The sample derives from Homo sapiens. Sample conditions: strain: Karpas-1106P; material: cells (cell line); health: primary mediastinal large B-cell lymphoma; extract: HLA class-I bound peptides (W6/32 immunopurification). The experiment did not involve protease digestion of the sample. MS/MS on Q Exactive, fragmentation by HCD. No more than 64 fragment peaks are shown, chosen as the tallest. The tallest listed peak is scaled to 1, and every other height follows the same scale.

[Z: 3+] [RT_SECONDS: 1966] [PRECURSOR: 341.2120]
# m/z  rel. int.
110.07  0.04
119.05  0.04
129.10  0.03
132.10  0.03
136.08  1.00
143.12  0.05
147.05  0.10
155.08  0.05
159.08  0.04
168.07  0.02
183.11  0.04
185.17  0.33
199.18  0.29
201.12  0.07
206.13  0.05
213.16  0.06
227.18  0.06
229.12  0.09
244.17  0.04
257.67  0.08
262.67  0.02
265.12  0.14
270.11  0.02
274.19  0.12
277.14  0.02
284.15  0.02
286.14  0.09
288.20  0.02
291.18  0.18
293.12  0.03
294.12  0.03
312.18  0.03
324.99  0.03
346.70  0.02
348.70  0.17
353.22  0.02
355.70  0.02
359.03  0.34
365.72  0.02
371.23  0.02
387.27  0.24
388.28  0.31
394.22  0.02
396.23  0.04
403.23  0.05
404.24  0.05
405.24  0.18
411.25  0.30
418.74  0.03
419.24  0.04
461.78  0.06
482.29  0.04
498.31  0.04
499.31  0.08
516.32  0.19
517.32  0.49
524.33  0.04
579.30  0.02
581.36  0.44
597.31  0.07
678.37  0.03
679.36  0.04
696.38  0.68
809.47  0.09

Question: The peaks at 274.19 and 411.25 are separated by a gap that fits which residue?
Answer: The interval measures 137.06 and matches histidine (H), residue mass 137.06.

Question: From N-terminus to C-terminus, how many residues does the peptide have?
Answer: 9 residues in total.

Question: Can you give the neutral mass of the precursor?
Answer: First m/z − 1.00728, then × 3: 1020.614 Da.

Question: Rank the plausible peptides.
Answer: VLLDGIHRV - 0.99

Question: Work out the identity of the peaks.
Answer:
274.19	y2
411.25	y3
206.13	y3++
524.33	y4
262.67	y4++
581.36	y5
291.18	y5++
696.38	y6
348.70	y6++
809.47	y7
405.24	y7++
461.78	y8++
213.16	b2
394.22	y3-NH3
678.37	y6-H2O
679.36	y6-NH3
396.23	y7-H2O++
185.17	a2
286.14	internal LDG
110.07	Imm-H

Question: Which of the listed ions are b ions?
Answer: b2.

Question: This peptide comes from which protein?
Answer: von Willebrand factor A domain-containing protein 8 (VWA8, A3KMH1), residues 511 to 519.